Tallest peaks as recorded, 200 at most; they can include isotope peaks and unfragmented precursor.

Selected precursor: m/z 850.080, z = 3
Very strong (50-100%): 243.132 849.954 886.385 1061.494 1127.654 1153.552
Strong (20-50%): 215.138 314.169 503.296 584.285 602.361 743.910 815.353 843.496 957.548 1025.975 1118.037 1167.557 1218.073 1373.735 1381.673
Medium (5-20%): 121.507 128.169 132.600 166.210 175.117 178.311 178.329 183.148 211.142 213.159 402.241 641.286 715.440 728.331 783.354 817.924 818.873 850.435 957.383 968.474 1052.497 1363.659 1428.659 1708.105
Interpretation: IEAIADWIAHSSSPLAASSYSSER
Conf.: 99%
Lower-ranked matches: none close
PTMs: none; Molecular formula: C111H170N30O39; Theoretical neutral mass: 2547.2241 Da; Matched intensity: 59%; Cleavages seen: 15 of 23; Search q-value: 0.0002
Explained peaks: 175.117 y1, 641.286 y5, 728.331 y6, 815.353 y7, 886.385 y8, 1167.557 y11, 584.285 y11++, 1428.659 y14, 783.354 y15++, 818.873 y16++, 968.474 y18++, 1025.975 y19++, 1061.494 y20++, 1118.037 y21++, 1153.552 y22++, 1218.073 y23++, 243.132 b2, 314.169 b3, 1381.673 b13, 1052.497 y10-H2O, 1363.659 b13-H2O, 215.138 a2, 183.148 internal PL-CO, 211.142 internal PL

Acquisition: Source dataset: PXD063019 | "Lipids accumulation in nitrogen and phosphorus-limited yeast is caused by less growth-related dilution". The study's record names Yarrowia lipolytica and Rhodotorula toruloides. Sample details: strain: IFO0880; material: cells; method: label-free data-dependent acquisition, Orbitrap Fusion Lumos. Enzyme used for proteolysis: trypsin. Ions fragmented via HCD.